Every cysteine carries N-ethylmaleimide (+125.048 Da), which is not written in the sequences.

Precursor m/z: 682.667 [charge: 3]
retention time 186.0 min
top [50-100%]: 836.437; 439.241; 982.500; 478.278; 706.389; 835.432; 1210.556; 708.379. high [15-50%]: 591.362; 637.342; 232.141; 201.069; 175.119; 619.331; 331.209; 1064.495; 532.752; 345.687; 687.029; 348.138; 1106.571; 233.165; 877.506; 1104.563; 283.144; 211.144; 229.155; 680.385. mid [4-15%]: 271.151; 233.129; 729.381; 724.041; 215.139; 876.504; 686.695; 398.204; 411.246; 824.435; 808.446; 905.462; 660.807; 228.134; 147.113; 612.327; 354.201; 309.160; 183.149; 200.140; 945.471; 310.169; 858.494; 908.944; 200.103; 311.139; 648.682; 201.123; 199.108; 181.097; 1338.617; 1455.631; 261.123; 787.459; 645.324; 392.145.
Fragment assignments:
  175.119 y1
  232.141 y2
  331.209 y3
  478.278 y4
  591.362 y5
  706.389 y6
  835.432 y7
  982.500 y8
  1210.556 y9
  1338.617 y10
  271.151 b2
  439.241 b4
  637.342 b6
  708.379 b7
  836.437 b8
  1064.495 b9
  532.752 b9++
  1455.631 b12
  660.807 y10-H2O++
  619.331 b6-H2O
  310.169 b6-H2O++
  345.687 b7-H2O++
  411.246 a4
  680.385 a7
  808.446 a8
  181.097 int(PT-H2O)
  199.108 int(PT)
  200.103 int(AQ)
  392.145 int(FED)
  398.204 int(PTAQ)
Matches: {"RNPAPTAQCFEDIFVGR": 0.99}
PTMs: only the fixed ones | Monoisotopic mass: 2044.9789 Da | Explained intensity: 68% | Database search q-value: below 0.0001 | Source protein: Intermembrane lipid transfer protein Vps13 (Vps13, A1Z713) | Protein positions: 2109-2125 | Protein's organism: Drosophila melanogaster | Neutral mass: 2044.979 Da

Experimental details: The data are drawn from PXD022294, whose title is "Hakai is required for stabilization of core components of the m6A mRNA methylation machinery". Taxonomy: Drosophila melanogaster. Experimental condition: strain: S2R+; material: cells; genotype: control knockdown (lacZ dsRNA). Proteins were subjected to digestion with trypsin. Fragmentation: HCD; instrument: Q Exactive Plus.